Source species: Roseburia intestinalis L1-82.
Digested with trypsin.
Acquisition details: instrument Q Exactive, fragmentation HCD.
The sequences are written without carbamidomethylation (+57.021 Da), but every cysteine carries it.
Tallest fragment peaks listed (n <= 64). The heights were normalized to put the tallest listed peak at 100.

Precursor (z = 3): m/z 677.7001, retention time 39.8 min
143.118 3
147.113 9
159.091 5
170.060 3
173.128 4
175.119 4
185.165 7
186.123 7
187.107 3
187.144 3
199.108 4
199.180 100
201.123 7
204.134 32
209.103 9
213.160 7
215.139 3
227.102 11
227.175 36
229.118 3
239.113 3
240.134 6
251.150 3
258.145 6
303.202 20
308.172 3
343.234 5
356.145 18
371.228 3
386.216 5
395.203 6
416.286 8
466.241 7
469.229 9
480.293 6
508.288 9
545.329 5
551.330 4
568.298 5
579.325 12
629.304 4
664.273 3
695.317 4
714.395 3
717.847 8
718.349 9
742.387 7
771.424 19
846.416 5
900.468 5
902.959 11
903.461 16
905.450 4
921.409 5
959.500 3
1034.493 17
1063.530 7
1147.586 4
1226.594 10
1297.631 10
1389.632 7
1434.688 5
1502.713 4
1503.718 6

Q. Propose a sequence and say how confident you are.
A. IILSGIHAYYEPEELVGK, secure

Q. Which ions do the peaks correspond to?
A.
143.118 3 ?
147.113 9 y1
159.091 5 ?
170.060 3 ?
173.128 4 int LS-CO
175.119 4 ?
185.165 7 int LV-CO
186.123 7 y2-H2O
187.107 3 y2-NH3
187.144 3 ?
199.108 4 int EP-CO
199.180 100 a2
201.123 7 int LS
204.134 32 y2
209.103 9 int HA
213.160 7 int LV
215.139 3 ?
227.102 11 int EP
227.175 36 b2
229.118 3 ?
239.113 3 ?
240.134 6 int LSG-H2O
251.150 3 int IH
258.145 6 int LSG
303.202 20 y3
308.172 3 int GIH
343.234 5 ?
356.145 18 int EPE
371.228 3 int ILSG
386.216 5 y7++
395.203 6 int SGIH
416.286 8 y4
466.241 7 ?
469.229 9 int PEEL
480.293 6 ?
508.288 9 ?
545.329 5 y5
551.330 4 ?
568.298 5 int PEELV
579.325 12 ?
629.304 4 ?
664.273 3 ?
695.317 4 ?
714.395 3 ?
717.847 8 y12++
718.349 9 y12++ iso1
742.387 7 ?
771.424 19 y7
846.416 5 y15++
900.468 5 y8
902.959 11 y16++
903.461 16 y16++ iso1
905.450 4 ?
921.409 5 ?
959.500 3 y17++
1034.493 17 ?
1063.530 7 y9
1147.586 4 ?
1226.594 10 y10
1297.631 10 y11
1389.632 7 ?
1434.688 5 y12
1502.713 4 ?
1503.718 6 ?

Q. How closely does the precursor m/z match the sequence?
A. The calculated m/z equals 677.6981; accordingly, the error equals +3.0 ppm.

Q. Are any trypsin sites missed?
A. Zero.

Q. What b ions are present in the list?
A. b2.